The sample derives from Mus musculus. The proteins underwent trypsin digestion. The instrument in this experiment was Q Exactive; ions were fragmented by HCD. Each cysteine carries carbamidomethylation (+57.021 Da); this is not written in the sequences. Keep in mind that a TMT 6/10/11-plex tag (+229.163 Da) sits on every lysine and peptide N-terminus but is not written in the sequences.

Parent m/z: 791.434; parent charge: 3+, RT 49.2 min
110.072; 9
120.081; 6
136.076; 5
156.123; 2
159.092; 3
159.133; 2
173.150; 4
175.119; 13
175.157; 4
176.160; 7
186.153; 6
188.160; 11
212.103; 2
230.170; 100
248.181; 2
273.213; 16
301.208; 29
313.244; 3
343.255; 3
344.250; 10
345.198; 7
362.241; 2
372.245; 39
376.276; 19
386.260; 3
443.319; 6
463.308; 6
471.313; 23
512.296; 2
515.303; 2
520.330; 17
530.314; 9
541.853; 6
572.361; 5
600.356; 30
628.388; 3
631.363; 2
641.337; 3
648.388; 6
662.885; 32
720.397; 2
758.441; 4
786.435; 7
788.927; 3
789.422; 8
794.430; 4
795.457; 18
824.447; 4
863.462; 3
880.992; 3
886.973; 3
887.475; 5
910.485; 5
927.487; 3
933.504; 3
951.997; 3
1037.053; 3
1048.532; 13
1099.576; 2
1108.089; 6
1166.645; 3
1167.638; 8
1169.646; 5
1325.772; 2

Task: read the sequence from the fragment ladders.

Precursor (3+) at m/z 791.434: neutral mass 2371.280 Da.

Beginning at water plus a proton (19.018), read the y ions from the C-terminus:
y1 376.276: +357.258 = K(+229.16)
y2 463.308: +87.032 = S
y3 520.330: +57.022 = G
y4 648.388: +128.058 = Q
y5 795.457: +147.069 = F
y6 910.485: +115.028 = D
Delta mass, final y ion to intact peptide (MH+): 1461.80 = a gap that this step does not resolve

With a proton (1.007) as the starting point, the b ladder from the N-terminus reads:
b1 301.208: +300.201 = A with the terminal +229.16
b2 372.245: +71.037 = A
b3 471.313: +99.068 = V
b4 600.356: +129.043 = E
b5 786.435: +186.079 = W
b6 933.504: +147.069 = F
b7 1048.532: +115.028 = D

Between the cleavages of b 1048.532 and y 910.485, by the precursor mass: 414.28 = maybe G + K(+229.16); order not shown

So far the sequence reads AAVEWFD[414.28 Da]DFQGSK, with masses in place of the unread parts.

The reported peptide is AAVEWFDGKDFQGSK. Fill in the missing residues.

Gap 414.28 -> GK(+229.16) (414.279)
Total: 2371.278 Da calculated, 2371.280 Da from the precursor.

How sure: 99%
Explained peaks:
m/z 376.28: y1
m/z 463.31: y2
m/z 520.33: y3
m/z 648.39: y4
m/z 795.46: y5
m/z 910.49: y6
m/z 662.89: y8 2+
m/z 720.40: y9 2+
m/z 886.97: y11 2+
m/z 301.21: b1
m/z 372.25: b2
m/z 471.31: b3
m/z 600.36: b4
m/z 786.44: b5
m/z 933.50: b6
m/z 1048.53: b7
m/z 789.42: b10 2+
m/z 631.36: y4-NH3
m/z 273.21: a1
m/z 344.25: a2
m/z 443.32: a3
m/z 572.36: a4
m/z 758.44: a5
m/z 530.31: internal DGK
m/z 120.08: F immonium
m/z 159.09: W immonium
m/z 230.17: whole tag
m/z 887.48: y11 2+ 13C